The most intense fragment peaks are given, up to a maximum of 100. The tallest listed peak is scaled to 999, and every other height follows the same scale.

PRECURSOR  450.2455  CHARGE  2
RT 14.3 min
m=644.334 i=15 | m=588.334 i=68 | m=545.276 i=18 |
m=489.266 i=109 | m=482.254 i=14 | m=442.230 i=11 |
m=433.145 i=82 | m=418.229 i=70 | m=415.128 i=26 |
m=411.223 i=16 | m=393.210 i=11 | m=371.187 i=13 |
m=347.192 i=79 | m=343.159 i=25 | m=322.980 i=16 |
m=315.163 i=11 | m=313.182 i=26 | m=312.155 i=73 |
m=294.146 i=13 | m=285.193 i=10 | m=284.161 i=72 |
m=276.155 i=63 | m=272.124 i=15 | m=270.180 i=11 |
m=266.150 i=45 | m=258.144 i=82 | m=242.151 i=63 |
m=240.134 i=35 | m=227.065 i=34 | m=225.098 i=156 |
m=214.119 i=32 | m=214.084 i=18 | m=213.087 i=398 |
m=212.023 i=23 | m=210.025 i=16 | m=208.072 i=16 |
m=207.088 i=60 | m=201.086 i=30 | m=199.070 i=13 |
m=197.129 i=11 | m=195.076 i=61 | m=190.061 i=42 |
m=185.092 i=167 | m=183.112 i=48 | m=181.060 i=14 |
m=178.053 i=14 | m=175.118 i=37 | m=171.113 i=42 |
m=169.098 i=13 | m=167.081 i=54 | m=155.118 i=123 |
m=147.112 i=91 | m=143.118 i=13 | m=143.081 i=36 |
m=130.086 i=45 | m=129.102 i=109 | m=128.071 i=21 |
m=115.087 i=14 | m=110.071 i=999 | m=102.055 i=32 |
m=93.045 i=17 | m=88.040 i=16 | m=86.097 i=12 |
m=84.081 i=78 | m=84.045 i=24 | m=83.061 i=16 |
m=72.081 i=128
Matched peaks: 213.087 -> b2, 185.092 -> a2, 72.081 -> imm V, 129.102 -> y1-H2O, 489.266 -> y5, 147.112 -> y1, 258.144 -> y2-H2O, 347.192 -> y3, 84.081 -> imm K-NH3, 312.155 -> b3, 284.161 -> a3, 418.229 -> y4, 588.334 -> y6, 242.151 -> internal VAA, 276.155 -> y2, 195.076 -> b2-H2O, 130.086 -> y1-NH3, 102.055 -> imm E, 214.119 -> internal AAA, 343.159 -> internal AAAE, 84.045 -> imm E-H2O, 128.071 -> a1, 411.223 -> b4, 272.124 -> internal AAE, 294.146 -> b3-H2O, 393.210 -> b4-H2O, 270.180 -> internal VVA
Hits:
* (+26.02)-EGVVAAAEK - good
Precursor mass error: +0.5 ppm
Share of listed intensity explained: 47%
Backbone bonds with an ion: 7 of 8
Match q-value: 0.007
Stretches of unproven order: E1-G2

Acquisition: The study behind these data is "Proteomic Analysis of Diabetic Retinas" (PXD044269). Sample: Mus musculus. The enzyme used for digestion was trypsin. Note that the data were acquired on LTQ Orbitrap Velos with HCD fragmentation.